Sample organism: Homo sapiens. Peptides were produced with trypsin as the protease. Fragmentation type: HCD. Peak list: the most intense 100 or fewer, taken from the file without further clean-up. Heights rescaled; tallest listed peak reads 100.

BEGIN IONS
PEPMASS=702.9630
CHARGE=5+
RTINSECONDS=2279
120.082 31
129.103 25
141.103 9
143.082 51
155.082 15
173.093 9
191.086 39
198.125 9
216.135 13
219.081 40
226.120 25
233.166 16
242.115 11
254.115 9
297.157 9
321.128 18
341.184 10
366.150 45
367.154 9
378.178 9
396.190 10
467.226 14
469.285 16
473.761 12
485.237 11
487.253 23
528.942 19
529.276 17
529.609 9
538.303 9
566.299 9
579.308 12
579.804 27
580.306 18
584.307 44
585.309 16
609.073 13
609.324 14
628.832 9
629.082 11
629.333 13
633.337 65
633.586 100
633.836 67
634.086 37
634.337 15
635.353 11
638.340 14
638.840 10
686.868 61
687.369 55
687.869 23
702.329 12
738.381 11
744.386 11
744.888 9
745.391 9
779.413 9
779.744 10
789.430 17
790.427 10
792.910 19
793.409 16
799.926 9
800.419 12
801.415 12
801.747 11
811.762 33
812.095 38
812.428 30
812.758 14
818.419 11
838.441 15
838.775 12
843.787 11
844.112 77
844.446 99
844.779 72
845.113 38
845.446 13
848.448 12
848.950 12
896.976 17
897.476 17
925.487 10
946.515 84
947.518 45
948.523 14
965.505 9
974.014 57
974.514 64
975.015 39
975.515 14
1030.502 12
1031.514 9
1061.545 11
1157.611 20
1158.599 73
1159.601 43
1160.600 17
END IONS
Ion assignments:
mz,ion
120.082,imm F
129.103,y1-H2O+
191.086,a2+
219.081,b2+
341.184,internal-KPN[+0.9840]
366.150,b3+
367.154,b3+ isotope
469.285,y4+
473.761,y8++
487.253,internal-PSSSK
538.303,internal-PPQSK
579.804,y10++
580.306,y10++ isotope
584.307,internal-PPSSSK
585.309,internal-PPSSSK isotope
635.353,internal-PPPQSK
779.413,y22+++
779.744,y22+++ isotope
799.926,y14++
811.762,y23+++
812.095,y23+++ isotope
812.428,y23+++ 2nd isotope
812.758,y23+++ 3rd isotope
844.112,y24+++
844.446,y24+++ isotope
844.779,y24+++ 2nd isotope
845.113,y24+++ 3rd isotope
848.448,y15++
848.950,y15++ isotope
896.976,y16++
897.476,y16++ isotope
925.487,y17++
946.515,y8+
947.518,y8+ isotope
948.523,y8+ 2nd isotope
965.505,y18-NH3++
974.014,y18++
974.514,y18++ isotope
975.015,y18++ 2nd isotope
975.515,y18++ 3rd isotope
1061.545,y9+
1158.599,y10+
1159.601,y10+ isotope
1160.600,y10+ 2nd isotope
Proposed peptide: SMFLSTAATAPPSSSKPGPPPQSKPN[+0.9840]SSFRPPQK - 98%
Elemental formula: C155H244N42O49S
Precursor error: +4.9 ppm
Protein match: Serine/threonine-protein kinase PAK 6 (PAK6, Q9NQU5)
Location: 263-296
Observed mass: 3509.779 Da
Order not shown by the fragments: S1-M2, L4-A10, S13-K16, P21-K24, S27-R30, P31-K34